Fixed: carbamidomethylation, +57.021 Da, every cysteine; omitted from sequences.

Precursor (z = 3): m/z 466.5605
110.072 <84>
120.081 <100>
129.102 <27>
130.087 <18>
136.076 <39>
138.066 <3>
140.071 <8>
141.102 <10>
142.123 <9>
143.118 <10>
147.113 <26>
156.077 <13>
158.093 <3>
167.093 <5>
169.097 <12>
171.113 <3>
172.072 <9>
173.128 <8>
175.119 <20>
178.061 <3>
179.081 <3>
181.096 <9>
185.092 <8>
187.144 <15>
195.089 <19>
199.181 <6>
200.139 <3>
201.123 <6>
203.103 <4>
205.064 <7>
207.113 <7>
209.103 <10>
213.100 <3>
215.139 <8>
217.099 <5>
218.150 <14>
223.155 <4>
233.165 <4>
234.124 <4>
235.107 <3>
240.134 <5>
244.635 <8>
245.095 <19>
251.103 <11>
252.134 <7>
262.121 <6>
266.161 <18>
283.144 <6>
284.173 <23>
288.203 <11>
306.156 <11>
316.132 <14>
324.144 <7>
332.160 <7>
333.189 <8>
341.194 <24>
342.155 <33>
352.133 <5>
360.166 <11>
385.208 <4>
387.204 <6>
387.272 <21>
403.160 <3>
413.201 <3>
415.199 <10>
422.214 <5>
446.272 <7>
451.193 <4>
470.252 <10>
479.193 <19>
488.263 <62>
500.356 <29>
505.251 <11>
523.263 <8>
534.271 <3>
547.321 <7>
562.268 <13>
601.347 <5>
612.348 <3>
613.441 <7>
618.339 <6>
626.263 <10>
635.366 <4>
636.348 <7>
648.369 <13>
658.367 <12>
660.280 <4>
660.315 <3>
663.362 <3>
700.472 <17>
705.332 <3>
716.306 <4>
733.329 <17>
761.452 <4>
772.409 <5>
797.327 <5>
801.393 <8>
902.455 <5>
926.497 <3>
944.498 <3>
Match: M[Oxidation]PAYFNGIFGHK
Posterior probability: 0.98
Other candidates: none in contention
Calculated monoisotopic mass: 1396.6598 Da
Share of listed intensity explained: 62%
Order not shown by the fragments: M1-P2
Explained peaks: immonium H at 110.072, immonium F at 120.081, y1-H2O at 129.102, y1-NH3 at 130.087, immonium Y at 136.076, internal-PA-CO at 141.102, internal-GI-CO at 143.118, y1 at 147.113, internal-GH-CO at 167.093, internal-PA at 169.097, internal-GI at 171.113, internal-NG at 172.072, b2-CH4SO at 181.096, internal-GH at 195.089, internal-AY-CO at 207.113, a2 at 217.099, internal-FN-CO at 234.124, internal-AY at 235.107, y4(2+) at 244.635, b2 at 245.095, b3-CH4SO at 252.134, internal-FN at 262.121, y2-H2O at 266.161, y2 at 284.173, b3 at 316.132, internal-PAY at 332.160, y3 at 341.194, internal-FGH at 342.155, b4-CH4SO at 415.199, y4-H2O at 470.252, b4 at 479.193, y4 at 488.263, b5-CH4SO at 562.268, y5 at 601.347, b5 at 626.263, y6 at 658.367, b7-CH4SO at 733.329, y7 at 772.409, b7 at 797.327, y8-NH3 at 902.455

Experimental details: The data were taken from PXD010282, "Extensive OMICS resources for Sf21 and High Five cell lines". The study covers Spodoptera frugiperda and Trichoplusia ni. Sample details: strain: Sf21; material: cells; extract: tryptic peptides, high pH reversed-phase prefractionated; method: MaxQuant Andromeda peak list, HCD FTMS. Proteolysis was carried out with trypsin. Multiply charged fragments may be listed at their singly charged m/z, since the data were charge-deconvoluted.